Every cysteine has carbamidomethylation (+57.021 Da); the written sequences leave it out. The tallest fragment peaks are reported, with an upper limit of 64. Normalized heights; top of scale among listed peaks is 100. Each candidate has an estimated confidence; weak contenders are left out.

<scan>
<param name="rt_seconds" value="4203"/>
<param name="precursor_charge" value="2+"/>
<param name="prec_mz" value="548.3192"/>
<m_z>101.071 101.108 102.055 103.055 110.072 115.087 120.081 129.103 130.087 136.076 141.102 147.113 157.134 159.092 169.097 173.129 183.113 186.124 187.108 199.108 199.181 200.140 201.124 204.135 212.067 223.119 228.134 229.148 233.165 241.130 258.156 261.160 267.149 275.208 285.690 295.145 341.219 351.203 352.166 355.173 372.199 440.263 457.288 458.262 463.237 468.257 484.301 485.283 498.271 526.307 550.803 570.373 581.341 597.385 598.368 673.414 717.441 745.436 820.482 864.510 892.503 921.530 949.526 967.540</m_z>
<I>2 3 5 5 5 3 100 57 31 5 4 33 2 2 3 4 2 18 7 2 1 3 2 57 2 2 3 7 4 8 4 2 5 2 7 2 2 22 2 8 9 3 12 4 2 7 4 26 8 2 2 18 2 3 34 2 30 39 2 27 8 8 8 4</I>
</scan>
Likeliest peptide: TRNIIFFGK, probability 99%
Chemical formula: C52H82N14O12
Share of listed intensity explained: 87%
Cleavages seen: 7 of 8
Species: Mus musculus
Measured neutral mass: 1094.624 Da
Ion assignments: Imm-F (120.081) | y2 (204.135) | y1-H2O (129.103) | b6 (745.436) | b5 (598.368) | y1 (147.113) | y1-NH3 (130.087) | a6 (717.441) | a7 (864.510) | b4 (485.283) | y3 (351.203) | y2-H2O (186.124) | a5 (570.373) | a4 (457.288) | b3 (372.199) | b2-NH3 (241.130) | y4 (498.271) | b8 (949.526) | b7 (892.503) | a8 (921.530) | b3-NH3 (355.173) | b4-NH3 (468.257) | y2-NH3 (187.108) | int FF-CO (267.149) | b2 (258.156) | int IF-CO (233.165) | int NI (228.134) | Imm-K (101.108) | int NI-CO (200.140) | b5-NH3 (581.341) | int FF (295.145) | int IF (261.160) | int NII (341.219) | int FFG (352.166)

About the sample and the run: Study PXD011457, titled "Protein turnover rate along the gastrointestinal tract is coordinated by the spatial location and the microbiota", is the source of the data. The sample is from Mus musculus. The sample: fraction: SAX fraction pH 11. The digest was prepared with trypsin. The peptide ions were fragmented by HCD.